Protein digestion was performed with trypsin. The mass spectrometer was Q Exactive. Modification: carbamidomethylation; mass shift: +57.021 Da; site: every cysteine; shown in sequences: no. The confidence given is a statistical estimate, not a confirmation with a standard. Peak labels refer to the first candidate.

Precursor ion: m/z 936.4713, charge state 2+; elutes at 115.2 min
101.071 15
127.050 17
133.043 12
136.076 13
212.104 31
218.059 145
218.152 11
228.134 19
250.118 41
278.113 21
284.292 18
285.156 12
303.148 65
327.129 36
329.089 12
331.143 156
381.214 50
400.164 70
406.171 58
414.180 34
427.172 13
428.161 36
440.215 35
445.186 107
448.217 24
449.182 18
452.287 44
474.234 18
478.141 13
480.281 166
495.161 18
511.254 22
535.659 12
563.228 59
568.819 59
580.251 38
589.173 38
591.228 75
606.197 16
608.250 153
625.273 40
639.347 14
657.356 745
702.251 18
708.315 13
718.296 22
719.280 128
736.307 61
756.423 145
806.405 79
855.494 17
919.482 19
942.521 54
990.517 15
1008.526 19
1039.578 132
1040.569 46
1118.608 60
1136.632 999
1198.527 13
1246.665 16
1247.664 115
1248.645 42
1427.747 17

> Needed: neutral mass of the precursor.
With 1.00728 as the proton mass, (m/z − 1.00728) × 2 = 1870.928 Da.

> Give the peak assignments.
y2+ +AK at 218.15 | y7+ at 657.36 | y8+ +V at 756.42 | y9+ +V at 855.49 | y10+ +S at 942.52 | y11+ +P at 1039.58 | y12+ +P at 1136.63 | y12++ at 568.82 | y14+ +YQ at 1427.75 | b2+ +CG at 218.06 | b3+ +I at 331.14 | b4+ +N at 445.19 | b5+ +Y at 608.25 | b6+ +Q at 736.31 | y7-H2O+ at 639.35 | y13-NH3+ at 1247.66 | b4-H2O+ at 427.17 | b4-NH3+ at 428.16 | b5-NH3+ at 591.23 | b6-H2O+ at 718.30 | b6-NH3+ at 719.28 | a1+ at 133.04 | a3+ at 303.15 | a5+ at 580.25 | a6+ at 708.32 | PGG internal at 212.10 | IN internal at 228.13 | NY-CO internal at 250.12 | NY internal at 278.11 | GIN internal at 285.16 | PGGD internal at 327.13 | PPSV internal at 381.21 | NYQ internal at 406.17 | PGGDL internal at 440.22 | GINY internal at 448.22 | PPSVV internal at 480.28 | PGGDLA internal at 511.25 | imm(Q) at 101.07 | imm(Y) at 136.08

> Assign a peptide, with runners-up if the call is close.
{"CGINYQPPSVVPGGDLAK": 0.99}

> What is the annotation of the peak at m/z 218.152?
The m/z 218.152 peak is y2+, meaning the last 2 residues (AK), charge 1+.